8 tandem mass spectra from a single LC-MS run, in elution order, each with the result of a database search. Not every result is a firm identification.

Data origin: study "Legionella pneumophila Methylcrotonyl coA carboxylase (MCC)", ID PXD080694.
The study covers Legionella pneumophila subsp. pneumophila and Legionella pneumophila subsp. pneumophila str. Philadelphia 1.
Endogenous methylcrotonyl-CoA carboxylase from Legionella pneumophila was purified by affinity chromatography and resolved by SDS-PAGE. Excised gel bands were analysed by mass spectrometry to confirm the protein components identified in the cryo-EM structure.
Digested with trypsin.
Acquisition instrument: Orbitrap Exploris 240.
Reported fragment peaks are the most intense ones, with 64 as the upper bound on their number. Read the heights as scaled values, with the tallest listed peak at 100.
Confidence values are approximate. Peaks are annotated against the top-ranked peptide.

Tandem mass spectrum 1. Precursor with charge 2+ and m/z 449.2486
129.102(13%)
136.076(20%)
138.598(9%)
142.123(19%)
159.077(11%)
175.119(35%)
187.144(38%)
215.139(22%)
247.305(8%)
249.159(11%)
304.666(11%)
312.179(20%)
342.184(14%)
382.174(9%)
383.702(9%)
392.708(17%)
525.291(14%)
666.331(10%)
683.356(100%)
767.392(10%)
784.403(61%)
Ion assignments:
int TG 159.077
y1 175.119
a2 187.144
b2 215.139
y5-H2O²⁺ 304.666
y2 312.179
y6²⁺ 342.184
y7-H2O²⁺ 383.702
y7²⁺ 392.708
y4 525.291
y6-NH3 666.331
y6 683.356
y7 784.403
Top hit: LTGTNVHR
Estimated probability: 0.85
Other possibilities: none of these (0.15)

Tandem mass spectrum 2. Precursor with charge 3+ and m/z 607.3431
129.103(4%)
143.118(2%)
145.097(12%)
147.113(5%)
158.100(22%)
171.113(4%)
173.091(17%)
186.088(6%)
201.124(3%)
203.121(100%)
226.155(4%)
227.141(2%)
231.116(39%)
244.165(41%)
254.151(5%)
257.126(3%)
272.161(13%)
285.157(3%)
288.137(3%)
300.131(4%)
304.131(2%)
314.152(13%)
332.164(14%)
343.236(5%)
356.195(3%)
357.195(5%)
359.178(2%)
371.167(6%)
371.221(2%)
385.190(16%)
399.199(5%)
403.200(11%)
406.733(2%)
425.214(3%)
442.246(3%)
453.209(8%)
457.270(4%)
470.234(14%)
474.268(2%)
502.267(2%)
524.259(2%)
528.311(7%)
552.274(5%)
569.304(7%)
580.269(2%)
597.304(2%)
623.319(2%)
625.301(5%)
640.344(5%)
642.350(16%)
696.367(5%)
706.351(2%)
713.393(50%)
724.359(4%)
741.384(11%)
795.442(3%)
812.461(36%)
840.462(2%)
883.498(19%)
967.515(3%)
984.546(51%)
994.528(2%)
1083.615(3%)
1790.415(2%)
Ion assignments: none
Top hit: unassigned
Seems to contain ions of: MVTAVANANVPK/2 at m/z 607.83, with y1 147.113, b2 231.116, y2 244.165, b3 332.164, y3 343.236, b4 403.200, b5 502.267, y5 528.311, y7 713.393, y8 812.461, y9 883.498, y10 984.546, y11 1083.615

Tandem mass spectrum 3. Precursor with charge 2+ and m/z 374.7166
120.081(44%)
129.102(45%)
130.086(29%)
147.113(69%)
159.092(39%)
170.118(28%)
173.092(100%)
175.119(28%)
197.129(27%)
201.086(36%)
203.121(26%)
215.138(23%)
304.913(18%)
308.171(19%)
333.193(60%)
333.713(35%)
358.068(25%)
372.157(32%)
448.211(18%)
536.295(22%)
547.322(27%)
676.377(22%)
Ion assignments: none
Top hit: none found

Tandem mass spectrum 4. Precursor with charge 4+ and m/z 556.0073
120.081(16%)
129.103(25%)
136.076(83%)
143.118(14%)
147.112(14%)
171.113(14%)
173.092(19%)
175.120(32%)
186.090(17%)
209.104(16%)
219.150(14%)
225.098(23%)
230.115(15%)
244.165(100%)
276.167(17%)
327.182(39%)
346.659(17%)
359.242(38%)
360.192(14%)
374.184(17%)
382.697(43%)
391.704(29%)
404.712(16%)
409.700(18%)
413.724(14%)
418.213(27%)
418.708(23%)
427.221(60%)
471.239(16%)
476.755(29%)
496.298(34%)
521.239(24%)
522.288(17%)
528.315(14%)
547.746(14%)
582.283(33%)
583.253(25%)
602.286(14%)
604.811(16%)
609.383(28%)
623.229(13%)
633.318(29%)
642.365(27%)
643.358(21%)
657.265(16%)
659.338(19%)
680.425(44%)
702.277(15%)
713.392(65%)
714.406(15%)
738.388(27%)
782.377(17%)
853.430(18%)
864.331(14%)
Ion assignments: none
Top hit: no reliable match

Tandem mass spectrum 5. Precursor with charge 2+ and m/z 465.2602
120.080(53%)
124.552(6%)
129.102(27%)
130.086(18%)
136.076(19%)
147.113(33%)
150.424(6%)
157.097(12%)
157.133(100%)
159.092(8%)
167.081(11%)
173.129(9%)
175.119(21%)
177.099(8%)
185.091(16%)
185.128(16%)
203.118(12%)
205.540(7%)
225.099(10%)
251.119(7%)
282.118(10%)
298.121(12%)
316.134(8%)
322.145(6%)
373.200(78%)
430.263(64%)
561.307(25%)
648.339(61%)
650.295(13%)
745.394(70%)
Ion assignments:
y1-H2O 129.102
y1-NH3 130.086
y1 147.113
int PS-CO 157.097
a2 157.133
int PS-H2O 167.081
int PS 185.091
b2 185.128
int PSM-H2O 298.121
int PSM 316.134
y7²⁺ 373.200
y4 430.263
y5 561.307
y6 648.339
y7 745.394
Top hit: ALPSMPSVK
Estimated probability: 0.90

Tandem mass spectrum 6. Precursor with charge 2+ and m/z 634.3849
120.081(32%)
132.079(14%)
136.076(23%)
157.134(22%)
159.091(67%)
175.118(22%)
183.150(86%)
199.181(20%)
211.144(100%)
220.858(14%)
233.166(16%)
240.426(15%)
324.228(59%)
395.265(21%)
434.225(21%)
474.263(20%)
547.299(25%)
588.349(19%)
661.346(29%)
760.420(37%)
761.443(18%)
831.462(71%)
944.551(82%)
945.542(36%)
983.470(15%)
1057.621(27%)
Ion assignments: none
Top hit: not identified

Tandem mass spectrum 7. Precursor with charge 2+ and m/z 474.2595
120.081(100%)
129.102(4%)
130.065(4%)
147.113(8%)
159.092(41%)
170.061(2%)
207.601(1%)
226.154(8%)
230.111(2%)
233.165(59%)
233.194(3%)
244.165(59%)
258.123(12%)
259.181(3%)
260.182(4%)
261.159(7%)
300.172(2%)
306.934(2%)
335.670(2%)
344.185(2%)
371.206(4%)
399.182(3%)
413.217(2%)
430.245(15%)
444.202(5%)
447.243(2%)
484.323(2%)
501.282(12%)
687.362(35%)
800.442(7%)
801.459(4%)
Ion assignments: none
Top hit: none found

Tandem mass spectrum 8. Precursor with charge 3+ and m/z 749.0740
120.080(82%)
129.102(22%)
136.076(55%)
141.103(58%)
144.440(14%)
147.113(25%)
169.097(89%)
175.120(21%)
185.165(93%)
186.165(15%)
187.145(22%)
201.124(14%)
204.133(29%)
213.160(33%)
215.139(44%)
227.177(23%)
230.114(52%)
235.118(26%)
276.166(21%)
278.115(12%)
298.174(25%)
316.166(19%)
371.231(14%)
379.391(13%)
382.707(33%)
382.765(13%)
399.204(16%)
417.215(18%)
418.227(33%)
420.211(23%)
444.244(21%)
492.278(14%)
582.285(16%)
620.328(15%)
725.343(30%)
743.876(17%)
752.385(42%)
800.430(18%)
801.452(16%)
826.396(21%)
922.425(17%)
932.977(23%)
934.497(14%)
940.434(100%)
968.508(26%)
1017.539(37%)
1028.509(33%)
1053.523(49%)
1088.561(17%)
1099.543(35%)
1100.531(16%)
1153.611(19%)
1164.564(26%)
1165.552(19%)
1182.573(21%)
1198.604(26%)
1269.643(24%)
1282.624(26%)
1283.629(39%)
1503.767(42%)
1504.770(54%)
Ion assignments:
immonium F 120.080
y1-H2O 129.102
immonium Y 136.076
y1 147.113
a2 185.165
y2 204.133
b2 213.160
int PAF 316.166
int PAFT 417.215
y4 420.211
y14-NH3²⁺ 743.876
y14²⁺ 752.385
y17²⁺ 932.977
y18²⁺ 968.508
y9 1028.509
y10 1099.543
y11 1198.604
y12 1269.643
y14 1503.767
y14 iso1 1504.770
Top hit: LVPAFTIPHAVAFNYALSEGK
Estimated probability: 0.99